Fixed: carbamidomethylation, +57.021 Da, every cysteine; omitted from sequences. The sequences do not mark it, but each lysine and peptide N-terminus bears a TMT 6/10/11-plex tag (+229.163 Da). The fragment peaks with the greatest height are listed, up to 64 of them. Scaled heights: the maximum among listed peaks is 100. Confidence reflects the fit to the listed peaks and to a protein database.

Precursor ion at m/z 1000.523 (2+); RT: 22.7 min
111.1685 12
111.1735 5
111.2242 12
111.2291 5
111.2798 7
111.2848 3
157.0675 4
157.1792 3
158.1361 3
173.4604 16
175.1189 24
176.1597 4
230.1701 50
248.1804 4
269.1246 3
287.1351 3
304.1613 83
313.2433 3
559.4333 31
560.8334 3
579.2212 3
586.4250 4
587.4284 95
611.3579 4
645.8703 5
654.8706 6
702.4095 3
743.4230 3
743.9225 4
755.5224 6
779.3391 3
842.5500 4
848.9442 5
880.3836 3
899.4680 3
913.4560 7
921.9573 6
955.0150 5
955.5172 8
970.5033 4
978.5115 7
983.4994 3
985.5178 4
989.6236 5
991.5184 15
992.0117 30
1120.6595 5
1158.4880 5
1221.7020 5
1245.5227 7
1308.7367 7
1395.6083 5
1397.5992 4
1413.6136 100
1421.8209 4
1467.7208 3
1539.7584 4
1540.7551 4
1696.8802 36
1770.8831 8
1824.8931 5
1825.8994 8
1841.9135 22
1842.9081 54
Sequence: KPASFMTSICDER (prob. 0.99)
Formula: C80[13C]8H144N20[15N]2O26S2
Monoisotopic mass: 1999.0273 Da
Share of listed intensity explained: 69%
Cleavages seen: 10 of 12
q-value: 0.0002
Source protein: ATP-citrate synthase (ACLY, P53396)
Species: Homo sapiens
Assigned peaks: y1 (175.1189) | intact tag (230.1701) | y2-NH3 (287.1351) | y2 (304.1613) | a1 (559.4333) | b6++ (560.8334) | y4 (579.2212) | b1 (587.4284) | b7++ (611.3579) | b8-H2O++ (645.8703) | b8++ (654.8706) | b9-H2O++ (702.4095) | b3 (755.5224) | y6 (779.3391) | b4 (842.5500) | b11++ (848.9442) | y7 (880.3836) | b5 (989.6236) | p-H2O++ (991.5184) | p-NH3++ (992.0117) | b6 (1120.6595) | y9 (1158.4880) | b7 (1221.7020) | y10 (1245.5227) | b8 (1308.7367) | y12-H2O (1395.6083) | y12 (1413.6136) | b9 (1421.8209) | b11 (1696.8802)

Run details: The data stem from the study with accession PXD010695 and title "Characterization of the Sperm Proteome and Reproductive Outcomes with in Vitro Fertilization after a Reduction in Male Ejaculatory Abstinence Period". The sample under study is from Homo sapiens. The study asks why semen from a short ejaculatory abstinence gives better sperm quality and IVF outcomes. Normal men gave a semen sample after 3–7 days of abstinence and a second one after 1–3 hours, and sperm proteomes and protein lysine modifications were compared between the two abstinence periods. Sample details: material: sperm from semen; clinical group: normal. Cleaved with trypsin. Precursors were fragmented using HCD; instrument: Orbitrap Fusion.